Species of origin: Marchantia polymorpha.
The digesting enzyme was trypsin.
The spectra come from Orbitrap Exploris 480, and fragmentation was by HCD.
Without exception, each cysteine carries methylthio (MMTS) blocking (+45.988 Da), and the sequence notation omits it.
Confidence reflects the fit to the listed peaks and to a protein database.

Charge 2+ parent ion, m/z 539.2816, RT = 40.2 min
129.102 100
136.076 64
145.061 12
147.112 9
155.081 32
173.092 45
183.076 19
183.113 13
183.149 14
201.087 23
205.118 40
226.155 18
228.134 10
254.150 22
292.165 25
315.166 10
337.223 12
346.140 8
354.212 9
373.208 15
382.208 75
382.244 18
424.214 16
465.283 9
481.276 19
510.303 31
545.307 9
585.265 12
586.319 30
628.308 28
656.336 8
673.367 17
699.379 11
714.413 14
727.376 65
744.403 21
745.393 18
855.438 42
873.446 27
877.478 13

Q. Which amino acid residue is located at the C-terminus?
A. S, serine.

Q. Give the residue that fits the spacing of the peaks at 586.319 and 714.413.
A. Gap of 128.094 observed, consistent with residue mass 128.095 for lysine (K).

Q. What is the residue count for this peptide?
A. 10 amino acid residues.

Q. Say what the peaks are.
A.
* 205.12 = y2
* 586.32 = y6
* 714.41 = y7
* 877.48 = y8
* 201.09 = b2
* 745.39 = b7
* 873.45 = b8
* 315.17 = y3-18
* 183.08 = b2-18
* 346.14 = b3-18
* 628.31 = b6-18
* 727.38 = b7-18
* 855.44 = b8-18
* 173.09 = a2
* 155.08 = int. PG
* 226.16 = int. KP
* 228.13 = int. VQ
* 254.15 = int. PGV
* 292.17 = int. YK
* 382.21 = int. PGVQ
* 382.24 = int. KPGV
* 481.28 = int. PGVQV
* 136.08 = imm(Y)

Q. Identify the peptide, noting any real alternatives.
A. EAYKPGVQVS
Reliability: 0.99
Not ruled out: none close